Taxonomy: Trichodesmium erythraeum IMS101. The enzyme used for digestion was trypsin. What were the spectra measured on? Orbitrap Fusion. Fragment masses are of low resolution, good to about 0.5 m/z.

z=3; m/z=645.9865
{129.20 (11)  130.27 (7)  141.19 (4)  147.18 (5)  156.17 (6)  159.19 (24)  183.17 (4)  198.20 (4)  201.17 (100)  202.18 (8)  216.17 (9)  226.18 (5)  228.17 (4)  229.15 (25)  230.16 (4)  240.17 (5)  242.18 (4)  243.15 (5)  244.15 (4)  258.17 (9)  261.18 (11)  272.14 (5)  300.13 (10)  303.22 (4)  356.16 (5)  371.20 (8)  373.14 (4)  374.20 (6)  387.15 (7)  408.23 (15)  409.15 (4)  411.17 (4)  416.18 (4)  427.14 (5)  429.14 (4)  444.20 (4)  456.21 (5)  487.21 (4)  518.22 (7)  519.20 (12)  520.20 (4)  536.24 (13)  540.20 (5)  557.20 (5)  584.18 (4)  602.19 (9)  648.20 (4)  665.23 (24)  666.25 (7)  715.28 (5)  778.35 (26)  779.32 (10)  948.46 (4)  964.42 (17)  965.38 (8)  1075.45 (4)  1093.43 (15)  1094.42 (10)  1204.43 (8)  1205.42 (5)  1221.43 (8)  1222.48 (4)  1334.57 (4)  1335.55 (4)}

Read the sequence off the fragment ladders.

Precursor at m/z 645.9865 and 3+, hence neutral mass 1934.938 Da.

From the C-terminus, the y series, with water plus one proton (19.018) as its origin:
y1 147.18: +128.16 = K/Q
y2 261.18: +114.00 = N
y3 408.23: +147.05 = F
y4 536.24: +128.01 = K/Q
y5 665.23: +128.99 = E
y6 778.35: +113.12 = L/I
y7 964.42: +186.07 = W
y8 1093.43: +129.01 = E
y9 1221.43: +128.00 = K/Q
y10 1334.57: +113.14 = L/I
Interval from the last y ion to the full peptide (MH+): 601.37 = an open gap

In the b series, reading runs from the N-terminus and begins at a proton (1.007):
b2 229.15: +228.14 = a gap, perhaps D + L/I, or E + V, or M + P, or N + N
b3 300.13: +70.98 = A
b4 387.15: +87.02 = S
b6 602.19: +215.04 = a gap, perhaps K/Q + S, or N + T
b7 715.28: +113.09 = L/I

The steps fix [228.14 Da]AS[215.04 Da]L(K/Q)EWLE(K/Q)FN(K/Q), where a mass stands for residues that they leave open. Leu and Ile weigh the same, so both are written L.

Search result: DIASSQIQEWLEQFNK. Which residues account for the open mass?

DI accounts for the 228.14 gap (calc. 228.111).
SQ accounts for the 215.04 gap (calc. 215.091).
Its calculated mass is 1934.937 Da, and the precursor gives 1934.938.

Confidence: confident, 99%
Fragment assignments: y1 147.18; imm(W) 159.19; a2 201.17; b2 229.15; y2-H2O 243.15; y2 261.18; a3 272.14; b3 300.13; b4 387.15; y3 408.23; y3 iso1 409.15; b5-H2O 456.21; y4-H2O 518.22; y4-NH3 519.20; y4-NH3 iso1 520.20; y4 536.24; b6-H2O 584.18; b6 602.19; y5-NH3 648.20; y5 665.23; y5 iso1 666.25; b7 715.28; y6 778.35; y6 iso1 779.32; y7 964.42; y7 iso1 965.38; y8-H2O 1075.45; y8 1093.43; y8 iso1 1094.42; y9 1221.43; y9 iso1 1222.48; y10 1334.57; y10 iso1 1335.55